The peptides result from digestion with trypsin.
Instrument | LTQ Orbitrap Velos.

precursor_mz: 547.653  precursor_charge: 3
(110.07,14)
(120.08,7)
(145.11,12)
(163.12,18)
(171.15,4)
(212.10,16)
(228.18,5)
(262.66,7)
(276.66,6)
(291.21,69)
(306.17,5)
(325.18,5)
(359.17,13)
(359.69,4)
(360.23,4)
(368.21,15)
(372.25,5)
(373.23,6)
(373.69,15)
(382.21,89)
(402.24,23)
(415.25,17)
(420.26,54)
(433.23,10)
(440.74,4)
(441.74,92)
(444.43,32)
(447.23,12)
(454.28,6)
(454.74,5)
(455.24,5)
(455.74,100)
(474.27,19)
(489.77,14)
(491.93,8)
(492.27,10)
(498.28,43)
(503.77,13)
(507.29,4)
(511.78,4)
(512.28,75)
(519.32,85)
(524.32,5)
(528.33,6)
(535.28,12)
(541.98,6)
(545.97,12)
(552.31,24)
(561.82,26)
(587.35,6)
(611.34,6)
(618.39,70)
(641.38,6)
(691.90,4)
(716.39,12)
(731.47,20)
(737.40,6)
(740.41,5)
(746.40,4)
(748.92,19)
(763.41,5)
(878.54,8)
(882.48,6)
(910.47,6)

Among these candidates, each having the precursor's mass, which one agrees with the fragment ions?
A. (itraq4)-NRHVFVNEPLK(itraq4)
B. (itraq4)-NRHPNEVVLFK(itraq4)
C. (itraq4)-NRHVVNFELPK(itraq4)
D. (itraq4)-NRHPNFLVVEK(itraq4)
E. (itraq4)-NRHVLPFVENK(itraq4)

Result: D, (itraq4)-NRHPNFLVVEK(itraq4). The matched b and y ions number 5 for A, 9 for B, 5 for C, 17 for D and 5 for E.

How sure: 99%
Matched peaks: 110.07 immonium H; 120.08 immonium F; 145.11 tag ion; 212.10 internal PN; 276.66 b3++; 291.21 y1; 325.18 b4++; 359.17 internal PNF; 373.69 b5-NH3++; 382.21 b5++; 402.24 y2-H2O; 415.25 b2; 420.26 y2; 447.23 b6-NH3++; 455.74 b6++; 474.27 internal NFLV; 503.77 b7-NH3++; 512.28 b7++; 519.32 y3; 524.32 a3; 535.28 b3-NH3; 541.98 precursor-NH3+++; 552.31 b3; 561.82 b8++; 618.39 y4; 691.90 y10++; 731.47 y5; 763.41 b5; 878.54 y6; 882.48 a6; 910.47 b6